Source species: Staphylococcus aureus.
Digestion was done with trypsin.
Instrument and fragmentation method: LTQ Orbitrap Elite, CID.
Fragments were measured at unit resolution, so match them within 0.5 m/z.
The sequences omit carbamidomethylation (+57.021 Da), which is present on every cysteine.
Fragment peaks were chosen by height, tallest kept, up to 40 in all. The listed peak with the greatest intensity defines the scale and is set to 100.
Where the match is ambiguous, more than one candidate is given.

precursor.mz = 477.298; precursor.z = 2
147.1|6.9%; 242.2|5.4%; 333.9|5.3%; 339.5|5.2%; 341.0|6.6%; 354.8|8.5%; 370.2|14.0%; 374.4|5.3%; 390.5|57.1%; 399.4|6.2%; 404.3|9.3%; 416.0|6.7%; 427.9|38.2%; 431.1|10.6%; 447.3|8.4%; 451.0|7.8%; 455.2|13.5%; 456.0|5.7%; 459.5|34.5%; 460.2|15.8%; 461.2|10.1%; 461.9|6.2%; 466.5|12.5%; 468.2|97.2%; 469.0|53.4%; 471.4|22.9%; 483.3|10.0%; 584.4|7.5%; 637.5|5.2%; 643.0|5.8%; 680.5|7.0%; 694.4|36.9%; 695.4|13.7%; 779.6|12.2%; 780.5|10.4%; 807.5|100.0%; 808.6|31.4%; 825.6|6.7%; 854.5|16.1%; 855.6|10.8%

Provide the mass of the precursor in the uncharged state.
The calculation (m/z − 1.00728) × 2 returns 952.581 Da.

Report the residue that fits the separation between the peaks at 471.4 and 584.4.
Here the gap is 113.0, a match for leucine or isoleucine (L/I) with its residue mass of 113.1.

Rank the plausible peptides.
1. VGGRLPGGIK (prob. 0.99)

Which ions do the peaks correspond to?
* 147.1 = y1
* 370.2 = b4
* 374.4 = y4
* 399.4 = y8 2+
* 404.3 = b9 2+
* 427.9 = y9 2+
* 468.2 = parent-H2O 2+
* 471.4 = y5
* 483.3 = b5
* 584.4 = y6
* 637.5 = b7
* 694.4 = b8
* 695.4 = b8 M+1
* 807.5 = b9
* 808.6 = b9 M+1
* 854.5 = y9
* 855.6 = y9 M+1

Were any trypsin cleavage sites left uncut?
Yes, 1; the enzyme did not cut after R4.

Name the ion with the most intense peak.
Assignment for m/z 807.5: b9, i.e. the first 9 residues (VGGRLPGGI), charge 1+.

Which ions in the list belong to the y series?
y1, y4, y5, y6, y8 and y9.